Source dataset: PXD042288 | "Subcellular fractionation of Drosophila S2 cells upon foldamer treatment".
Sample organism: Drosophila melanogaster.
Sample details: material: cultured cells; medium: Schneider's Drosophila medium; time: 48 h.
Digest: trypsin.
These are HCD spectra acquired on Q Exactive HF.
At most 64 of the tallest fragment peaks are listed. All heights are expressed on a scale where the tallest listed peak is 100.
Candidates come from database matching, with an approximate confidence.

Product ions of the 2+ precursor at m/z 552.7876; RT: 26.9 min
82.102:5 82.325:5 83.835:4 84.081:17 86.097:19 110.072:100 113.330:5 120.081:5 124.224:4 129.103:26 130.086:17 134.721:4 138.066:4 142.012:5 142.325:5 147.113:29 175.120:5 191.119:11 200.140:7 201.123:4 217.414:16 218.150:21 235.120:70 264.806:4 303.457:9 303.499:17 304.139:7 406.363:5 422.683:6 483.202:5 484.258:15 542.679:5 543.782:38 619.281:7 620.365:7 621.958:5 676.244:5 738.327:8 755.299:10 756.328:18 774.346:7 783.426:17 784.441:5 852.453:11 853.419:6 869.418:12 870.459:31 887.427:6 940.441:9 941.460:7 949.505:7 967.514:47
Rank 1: HPSYTSTLAK
Estimated confidence: 99%
Elemental formula: C49H77N13O16
Cleavages seen: 7 of 9
Neutral mass: 1103.561 Da
Residues whose order the peaks leave open: T5-T7
Ion assignments:
110.072  immonium H
235.120  b2
967.514  y9
543.782  prec-H2O(2+)
870.459  y8
147.113  y1
129.103  y1-H2O
218.150  y2
86.097  immonium L/I
756.328  b7-H2O
84.081  immonium K-NH3
783.426  y7
130.086  y1-NH3
484.258  y9(2+)
869.418  b8-H2O
852.453  y8-H2O
949.505  y9-H2O
774.346  b7
304.139  b3-H2O
200.140  y2-H2O
620.365  y6
887.427  b8
201.123  y2-NH3